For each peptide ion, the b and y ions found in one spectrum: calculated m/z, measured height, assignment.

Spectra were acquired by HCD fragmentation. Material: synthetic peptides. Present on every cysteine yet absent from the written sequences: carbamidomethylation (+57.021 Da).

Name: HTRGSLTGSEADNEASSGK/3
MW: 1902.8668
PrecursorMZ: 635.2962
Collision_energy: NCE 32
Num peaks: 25
147.113 48 y1
204.134 38 y2
239.114 18 b2
291.166 33 y3
326.680 22 b6²⁺
377.204 43 b7²⁺
378.198 53 y4
405.714 29 b8²⁺
449.230 94 b9²⁺
449.235 94 y5
513.752 80 b10²⁺
549.270 36 b11²⁺
576.244 22 y12²⁺
578.278 37 y6
606.784 56 b12²⁺
652.353 26 b6
692.321 46 y7
728.327 53 b14²⁺
807.348 97 y8
807.361 97 b16²⁺
810.422 26 b8
878.385 100 y9
879.388 68 b18²⁺
883.911 29 y18²⁺
1007.428 37 y10

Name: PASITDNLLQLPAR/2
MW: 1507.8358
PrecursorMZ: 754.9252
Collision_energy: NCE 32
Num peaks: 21
169.097 48 b2
175.119 17 y1
246.156 4 y2
256.129 73 b3
343.209 63 y3
369.213 11 b4
456.293 32 y4
470.261 5 b5
584.352 37 y5
585.288 7 b6
697.436 42 y6
699.331 4 b7
810.520 17 y7
812.415 7 b8
924.562 39 y8
1039.589 42 y9
1053.557 4 b10
1140.637 100 y10
1253.721 20 y11
1340.753 49 y12
1411.790 17 y13

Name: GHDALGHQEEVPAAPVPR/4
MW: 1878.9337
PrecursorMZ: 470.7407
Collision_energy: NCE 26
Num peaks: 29
175.119 2 y1
186.124 1 y3²⁺
195.088 3 b2
234.650 48 y4²⁺
270.169 5 y5²⁺
272.172 23 y2
310.115 1 b3
344.662 1 b7²⁺
354.214 7 y7²⁺
371.240 6 y3
381.152 1 b4
408.691 1 b8²⁺
424.199 1 b12³⁺
468.293 100 y4
473.212 2 b9²⁺
494.236 2 b5
537.734 23 b10²⁺
539.330 12 y5
551.257 1 b6
587.268 48 b11²⁺
610.367 7 y6
635.794 10 b12²⁺
671.313 17 b13²⁺
688.316 2 b7
706.831 4 b14²⁺
707.420 2 y7
816.375 1 b8
1074.460 3 b10
1173.528 6 b11

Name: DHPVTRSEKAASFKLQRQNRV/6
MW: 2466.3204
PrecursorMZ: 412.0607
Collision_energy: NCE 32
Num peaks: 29
118.086 2 y1
253.093 100 b2
274.187 1 y2
305.182 2 y7³⁺
336.699 4 y5²⁺
347.881 3 y8³⁺
350.146 2 b3
353.685 1 b6²⁺
374.528 1 b10³⁺
396.904 10 y9³⁺
398.207 1 b11³⁺
400.728 31 y6²⁺
425.914 24 y10³⁺
449.214 1 b4
449.593 23 y11³⁺
457.270 72 y7²⁺
461.723 3 b8²⁺
473.272 10 y12³⁺
515.971 1 y13³⁺
516.289 5 y4
521.317 44 y8²⁺
594.852 21 y9²⁺
638.368 28 y10²⁺
651.354 1 b17³⁺
673.712 3 y17³⁺
673.886 13 y11²⁺
709.405 7 y12²⁺
773.452 1 y13²⁺
800.449 1 y6

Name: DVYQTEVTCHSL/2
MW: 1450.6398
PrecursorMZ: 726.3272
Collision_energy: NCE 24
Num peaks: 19
132.102 8 y1
215.103 32 b2
219.134 5 y2
356.193 16 y3
378.166 25 b3
506.225 17 b4
516.224 20 y4
537.748 14 y9²⁺
607.272 17 b5
617.264 69 b10²⁺
617.271 69 y5
619.280 94 y10²⁺
716.340 47 y6
736.315 10 b6
835.383 6 b7
845.382 43 y7
946.430 100 y8
1074.488 28 y9
1237.552 18 y10

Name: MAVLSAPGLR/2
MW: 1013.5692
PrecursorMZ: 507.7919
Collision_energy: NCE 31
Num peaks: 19
175.119 5 y1
203.085 90 b2
257.161 1 y5²⁺
288.203 1 y2
300.677 1 y6²⁺
302.153 54 b3
345.224 1 y3
357.219 2 y7²⁺
406.753 1 y8²⁺
415.237 2 b4
442.272 31 y9²⁺
442.277 31 y4
502.269 1 b5
513.314 21 y5
573.307 1 b6
600.346 100 y6
713.430 70 y7
812.499 27 y8
883.536 11 y9

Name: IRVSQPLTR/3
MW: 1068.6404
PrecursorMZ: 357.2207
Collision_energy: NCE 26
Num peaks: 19
135.600 1 b2²⁺
138.587 1 y2²⁺
175.119 7 y1
185.134 1 b3²⁺
195.129 1 y3²⁺
228.650 3 b4²⁺
243.655 40 y4²⁺
270.192 10 b2
276.167 32 y2
292.679 4 b5²⁺
341.206 1 b6²⁺
369.261 8 b3
389.251 30 y3
448.272 1 b8²⁺
456.293 22 b4
478.785 2 y8²⁺
486.303 100 y4
584.352 31 b5
614.362 1 y5

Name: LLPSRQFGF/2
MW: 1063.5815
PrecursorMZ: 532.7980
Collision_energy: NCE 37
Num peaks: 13
166.086 11 y1
223.108 7 y2
227.175 7 b2
370.176 1 y3
419.714 30 y7²⁺
498.235 1 y4
567.361 1 b5
654.336 6 y5
695.420 1 b6
741.368 34 y6
838.421 100 y7
899.510 1 b8
951.505 2 y8

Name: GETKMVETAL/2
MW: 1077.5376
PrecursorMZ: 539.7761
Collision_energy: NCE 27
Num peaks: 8
132.102 100 y1
187.071 29 b2
203.139 52 y2
646.323 16 b6
775.365 33 b7
876.413 48 b8
892.481 23 y8
947.450 52 b9

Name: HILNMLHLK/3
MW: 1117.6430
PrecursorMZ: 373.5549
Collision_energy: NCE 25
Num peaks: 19
147.113 100 y1
199.132 11 y3²⁺
251.150 81 b2
255.674 8 y4²⁺
260.197 30 y2
321.194 6 y5²⁺
364.234 33 b3
378.215 3 y6²⁺
397.256 53 y3
430.234 9 b7²⁺
434.757 5 y7²⁺
478.277 59 b4
486.776 3 b8²⁺
510.340 39 y4
609.318 35 b5
641.380 16 y5
722.402 9 b6
755.423 12 y6
868.507 3 y7

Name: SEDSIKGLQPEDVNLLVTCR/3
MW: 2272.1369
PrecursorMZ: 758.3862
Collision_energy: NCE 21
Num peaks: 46
175.119 5 y1
217.082 17 b2
324.679 1 y5²⁺
332.109 8 b3
335.150 15 y2
381.221 3 y6²⁺
415.716 1 b8²⁺
419.141 4 b4
436.197 66 y3
438.242 5 y7²⁺
479.746 17 b9²⁺
487.776 4 y8²⁺
528.272 3 b10²⁺
532.225 8 b5
535.266 86 y4
545.290 1 y9²⁺
592.793 7 b11²⁺
648.350 98 y5
650.307 40 b12²⁺
658.337 100 y11²⁺
660.320 3 b6
699.841 20 b13²⁺
717.341 1 b7
722.367 5 y12²⁺
756.862 26 b14²⁺
761.434 26 y6
807.419 1 y14²⁺
813.404 56 b15²⁺
830.425 13 b8
869.947 18 b16²⁺
871.467 5 y15²⁺
875.477 39 y7
919.481 9 b17²⁺
928.009 1 y16²⁺
958.484 62 b9
970.005 3 b18²⁺
971.525 2 y17²⁺
974.545 5 y8
1029.038 7 y18²⁺
1089.572 10 y9
1184.579 3 b11
1218.615 2 y10
1299.606 6 b12
1315.667 10 y11
1398.675 4 b13
1512.718 1 b14

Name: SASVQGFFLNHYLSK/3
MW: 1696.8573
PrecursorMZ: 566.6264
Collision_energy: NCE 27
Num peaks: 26
147.113 12 y1
159.076 50 b2
234.145 15 y2
246.108 17 b3
324.179 2 y5²⁺
345.177 3 b4
347.229 5 y3
381.201 2 y6²⁺
437.743 3 y7²⁺
473.235 2 b5
510.292 7 y4
511.277 8 y8²⁺
584.811 7 y9²⁺
613.322 59 y10²⁺
647.351 13 y5
677.351 68 y11²⁺
726.885 32 y12²⁺
761.394 18 y6
770.401 100 y13²⁺
776.383 1 b14²⁺
805.920 6 y14²⁺
874.478 10 y7
1021.547 13 y8
1168.615 3 y9
1225.636 14 y10
1353.695 2 y11